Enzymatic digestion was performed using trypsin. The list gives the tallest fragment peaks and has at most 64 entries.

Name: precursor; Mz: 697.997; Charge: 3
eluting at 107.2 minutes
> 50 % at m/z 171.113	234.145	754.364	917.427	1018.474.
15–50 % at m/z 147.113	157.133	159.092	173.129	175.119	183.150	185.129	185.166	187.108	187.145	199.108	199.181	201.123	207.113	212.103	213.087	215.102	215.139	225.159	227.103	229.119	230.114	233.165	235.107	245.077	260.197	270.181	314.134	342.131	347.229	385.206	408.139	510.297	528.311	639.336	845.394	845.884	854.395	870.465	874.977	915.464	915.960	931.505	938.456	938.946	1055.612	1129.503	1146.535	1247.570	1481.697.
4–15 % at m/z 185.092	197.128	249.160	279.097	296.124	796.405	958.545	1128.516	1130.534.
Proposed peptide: GIVDPESFTQTYDEYISK
Estimated confidence: confident
Could also be: nothing close
Intensity explained: 61%; Cleavages seen: 13 of 17; Order not shown by the fragments: G1-I2, P5-F8
Peak labels:
b2	171.113
y6	754.364
y8	1018.474
y7	917.427
y2	234.145
PE internal	227.103
y1	147.113
IS internal	201.123
y3	347.229
y5	639.336
b3	270.181
PE-CO internal	199.108
IS-CO internal	173.129
PES internal	314.134
y9-NH3	1129.503
y14-NH3 2+	845.884
y4	510.297
y10	1247.570
VD internal	215.102
SF internal	235.107
DPE internal	342.131
VD-CO internal	187.108
YDE internal	408.139
SF-CO internal	207.113
DP internal	213.087
y14 2+	854.395
y9	1146.535
b4	385.206
TQ internal	230.114
DE internal	245.077
TQ-H2O internal	212.103
PES-H2O internal	296.124
y9-H2O	1128.516
DP-CO internal	185.092
YD internal	279.097